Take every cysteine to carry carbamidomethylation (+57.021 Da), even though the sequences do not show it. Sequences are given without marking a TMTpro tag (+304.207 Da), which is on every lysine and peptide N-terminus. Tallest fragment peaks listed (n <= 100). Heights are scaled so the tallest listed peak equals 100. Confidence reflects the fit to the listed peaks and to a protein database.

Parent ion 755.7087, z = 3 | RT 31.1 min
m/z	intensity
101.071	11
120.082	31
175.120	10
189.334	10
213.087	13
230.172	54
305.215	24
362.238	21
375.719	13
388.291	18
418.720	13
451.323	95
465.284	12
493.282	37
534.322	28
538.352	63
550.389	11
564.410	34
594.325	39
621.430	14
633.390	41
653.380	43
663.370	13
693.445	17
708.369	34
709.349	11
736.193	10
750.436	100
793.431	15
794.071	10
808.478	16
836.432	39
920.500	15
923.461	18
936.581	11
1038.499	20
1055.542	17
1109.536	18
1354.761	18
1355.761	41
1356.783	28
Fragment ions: 451.323 [y(1)]; 538.352 [y(2)]; 653.380 [y(3)]; 750.436 [y(4)]; 375.719 [y(4) 2+]; 362.238 [b(1)]; 493.282 [b(2)]; 594.325 [b(3)]; 708.369 [b(4)]; 836.432 [b(5)]; 923.461 [b(6)]; 1038.499 [b(7)]; 1109.536 [y(7)-NH3]; 465.284 [a(2)]; 213.087 [internal-PD]; 101.071 [immonium Q]; 120.082 [immonium F]; 305.215 [cleaved tag]
What it could be:
* GMTNQSDTDNFPDSK (99%)
Mods: only the fixed ones | Molecular formula: C82[13C]14H151N21[15N]4O35S | Monoisotopic mass: 2264.0876 Da | Precursor mass error: +7.3 ppm | Cleavages seen: 11 of 14 | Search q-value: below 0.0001 | Source protein: T-box brain protein 1 (Tbr1, Q64336) | Protein's organism: Mus musculus

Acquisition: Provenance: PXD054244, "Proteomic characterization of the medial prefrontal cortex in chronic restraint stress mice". The sample originates from Mus musculus. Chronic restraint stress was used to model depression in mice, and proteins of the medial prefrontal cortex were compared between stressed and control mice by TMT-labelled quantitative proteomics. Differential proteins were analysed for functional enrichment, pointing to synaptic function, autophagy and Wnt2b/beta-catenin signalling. Proteins were subjected to digestion with trypsin. Acquisition instrument: Orbitrap Fusion Lumos.